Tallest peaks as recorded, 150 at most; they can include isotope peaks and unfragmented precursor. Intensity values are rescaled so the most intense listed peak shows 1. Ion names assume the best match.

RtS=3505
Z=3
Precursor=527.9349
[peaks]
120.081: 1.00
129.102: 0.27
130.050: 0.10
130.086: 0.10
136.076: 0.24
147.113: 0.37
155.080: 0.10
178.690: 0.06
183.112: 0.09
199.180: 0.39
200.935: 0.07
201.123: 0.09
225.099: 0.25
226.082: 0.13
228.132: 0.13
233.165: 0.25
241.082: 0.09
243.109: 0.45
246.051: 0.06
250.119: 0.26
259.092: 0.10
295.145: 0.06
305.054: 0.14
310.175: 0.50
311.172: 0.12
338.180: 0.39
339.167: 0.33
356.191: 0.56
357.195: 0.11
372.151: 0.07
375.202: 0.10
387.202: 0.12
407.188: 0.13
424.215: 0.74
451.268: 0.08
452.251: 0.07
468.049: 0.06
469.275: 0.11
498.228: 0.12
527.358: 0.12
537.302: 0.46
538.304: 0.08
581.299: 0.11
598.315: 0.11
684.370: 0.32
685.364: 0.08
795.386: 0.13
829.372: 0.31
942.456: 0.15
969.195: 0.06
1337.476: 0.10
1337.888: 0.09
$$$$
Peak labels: 147.113 -> y_1+ +K | 310.175 -> y_2+ +Y | 424.215 -> y_3+ +N | 537.302 -> y_4+ +I | 684.370 -> y_5+ +F | 243.109 -> b_2+ +QN | 356.191 -> b_3+ +L | 469.275 -> b_4+ +L | 598.315 -> b_5+ +E | 129.102 -> y_1-H2O+ | 130.086 -> y_1-NH3+ | 407.188 -> y_3-NH3+ | 225.099 -> b_2-H2O+ | 226.082 -> b_2-NH3+ | 338.180 -> b_3-H2O+ | 339.167 -> b_3-NH3+ | 451.268 -> b_4-H2O+ | 452.251 -> b_4-NH3+ | 228.132 -> int(NL) | 241.082 -> int(EE-H2O) | 259.092 -> int(EE) | 375.202 -> int(NFI) | 120.081 -> immonium F | 136.076 -> immonium Y | 357.195 -> b_3+ M+1 | 538.304 -> y_4+ M+1
Proposed peptides:
#1 QNLLEEGNFINYK - firm, 99%
Modified residues: none
Formula: C71H108N18O23
Precursor mass error: -0.4 ppm
Matched intensity: 68%
Protein: Aconitate hydratase, mitochondrial (SMACR_03518, A0A8S9A201)
Organism: Sordaria macrospora
Measured neutral mass: 1580.783 Da
Residues whose order the peaks leave open: Q1-N2, E6-N8

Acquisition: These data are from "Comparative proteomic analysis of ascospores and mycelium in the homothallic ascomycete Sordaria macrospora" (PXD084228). The sample under study is from Sordaria macrospora. Sample conditions: genotype: wild type; medium: SWG medium. Protease for the digest: trypsin. Spectra were recorded on Q Exactive HF using HCD fragmentation.